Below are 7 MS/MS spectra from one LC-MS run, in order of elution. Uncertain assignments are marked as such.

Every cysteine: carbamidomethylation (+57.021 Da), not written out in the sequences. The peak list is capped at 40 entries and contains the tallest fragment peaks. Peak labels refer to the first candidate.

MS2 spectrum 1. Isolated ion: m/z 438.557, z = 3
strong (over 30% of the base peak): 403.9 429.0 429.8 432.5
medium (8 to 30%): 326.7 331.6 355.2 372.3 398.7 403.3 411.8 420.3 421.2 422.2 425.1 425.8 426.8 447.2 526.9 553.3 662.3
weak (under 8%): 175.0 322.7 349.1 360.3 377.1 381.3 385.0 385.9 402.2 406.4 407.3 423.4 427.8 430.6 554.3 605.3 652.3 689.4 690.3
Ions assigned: {"y1 +R": 175.0, "y4 +NAS": 447.2, "y6 +SA": 605.3, "y7 +G": 662.3, "y7++": 331.6, "y8++ +V": 381.3, "b6": 553.3, "b7 +V": 652.3, "b7++": 326.7, "b8++ +G": 355.2, "b9++ +S": 398.7, "b12++ +ANA": 526.9, "y8-H2O++": 372.3, "b10-H2O++": 425.1, "parent-H2O+++": 432.5, "b6 M+1": 554.3}
Best match: HGVTSAVGSANASR (confidence 0.80)

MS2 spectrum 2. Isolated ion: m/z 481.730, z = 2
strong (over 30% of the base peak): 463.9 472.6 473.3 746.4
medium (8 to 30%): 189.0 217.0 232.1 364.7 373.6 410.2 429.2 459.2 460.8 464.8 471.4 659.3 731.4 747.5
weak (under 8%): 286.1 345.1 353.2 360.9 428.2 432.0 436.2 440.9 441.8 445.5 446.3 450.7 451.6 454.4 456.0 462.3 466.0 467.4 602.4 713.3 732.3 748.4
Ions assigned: {"y2 +GR": 232.1, "y3 +L": 345.1, "y4 +Q": 473.3, "y5 +E": 602.4, "y6 +G": 659.3, "y7 +S": 746.4, "y7++": 373.6, "b2 +DT": 217.0, "b7": 731.4, "y7-H2O++": 364.7, "b3-H2O": 286.1, "b7-H2O": 713.3, "a2": 189.0, "parent-H2O++": 472.6, "b7 M+1": 732.3, "y7 M+1": 747.5}
Best match: DTSGEQLGR (confidence 0.95)
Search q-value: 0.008

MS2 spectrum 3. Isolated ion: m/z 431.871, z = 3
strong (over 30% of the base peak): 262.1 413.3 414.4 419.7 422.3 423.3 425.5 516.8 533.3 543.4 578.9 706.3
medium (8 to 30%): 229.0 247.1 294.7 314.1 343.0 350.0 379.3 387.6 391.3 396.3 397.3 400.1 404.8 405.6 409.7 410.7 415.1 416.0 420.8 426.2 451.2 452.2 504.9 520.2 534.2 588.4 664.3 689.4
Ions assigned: {"y2 +SR": 262.1, "y3 +E": 391.3, "y4 +E": 520.2, "y5 +W": 706.3, "y6++ +H": 422.3, "y8++ +LE": 543.4, "y9++ +A": 578.9, "b4": 451.2, "b5 +H": 588.4, "b5++": 294.7, "b6++ +W": 387.6, "b7++ +E": 452.2, "b8++ +E": 516.8}
Best match: HALEHWEESR (confidence 0.95)
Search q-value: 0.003

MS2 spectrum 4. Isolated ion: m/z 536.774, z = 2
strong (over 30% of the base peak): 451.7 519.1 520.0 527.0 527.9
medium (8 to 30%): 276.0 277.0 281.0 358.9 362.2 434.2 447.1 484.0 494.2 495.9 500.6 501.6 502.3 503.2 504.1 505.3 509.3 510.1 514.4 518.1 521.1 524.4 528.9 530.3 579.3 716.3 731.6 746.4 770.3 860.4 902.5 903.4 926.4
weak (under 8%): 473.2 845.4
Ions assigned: {"y5": 579.3, "y6 +H": 716.3, "y6++": 358.9, "y7 +E": 845.4, "y8 +G": 902.5, "y8++": 451.7, "b5": 494.2, "b7 +FE": 770.3, "b9 +GV": 926.4, "parent-H2O++": 527.9, "y8 M+1": 903.4}
Best match: GIGEHFEGVK (confidence 0.95)
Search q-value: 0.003

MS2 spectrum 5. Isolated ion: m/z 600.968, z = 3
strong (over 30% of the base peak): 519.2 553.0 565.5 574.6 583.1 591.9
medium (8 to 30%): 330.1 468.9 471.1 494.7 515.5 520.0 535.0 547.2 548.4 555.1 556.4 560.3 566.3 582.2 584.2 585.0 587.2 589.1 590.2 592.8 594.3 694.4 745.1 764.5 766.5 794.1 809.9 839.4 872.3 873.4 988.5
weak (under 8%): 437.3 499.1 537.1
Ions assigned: no assignments
Best match: none found

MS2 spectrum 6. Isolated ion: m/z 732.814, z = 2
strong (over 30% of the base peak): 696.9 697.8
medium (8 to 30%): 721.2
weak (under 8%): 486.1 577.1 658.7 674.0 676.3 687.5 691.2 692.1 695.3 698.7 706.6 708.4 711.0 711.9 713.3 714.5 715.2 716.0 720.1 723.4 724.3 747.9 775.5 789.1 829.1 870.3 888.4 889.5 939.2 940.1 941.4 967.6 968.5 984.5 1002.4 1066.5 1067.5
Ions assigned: {"y4": 577.1, "y5 +V": 676.3, "b8": 888.4, "b9 +N": 1002.4, "b8-H2O": 870.3, "b9-H2O": 984.5, "b8 M+1": 889.5}
Best match: DDISCVVVNFHC (confidence 0.40)

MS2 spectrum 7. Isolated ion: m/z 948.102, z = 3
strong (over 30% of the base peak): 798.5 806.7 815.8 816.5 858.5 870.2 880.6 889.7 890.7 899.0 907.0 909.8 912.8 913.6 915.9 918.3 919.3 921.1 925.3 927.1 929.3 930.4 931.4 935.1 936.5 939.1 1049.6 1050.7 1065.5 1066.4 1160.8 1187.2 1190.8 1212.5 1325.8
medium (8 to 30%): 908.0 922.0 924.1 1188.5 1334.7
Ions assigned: no assignments
Best match: no confident match

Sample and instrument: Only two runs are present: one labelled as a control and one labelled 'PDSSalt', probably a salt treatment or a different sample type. Digested with trypsin. Precursors were fragmented using CID. Fragments were measured at unit resolution, so match them within 0.5 m/z.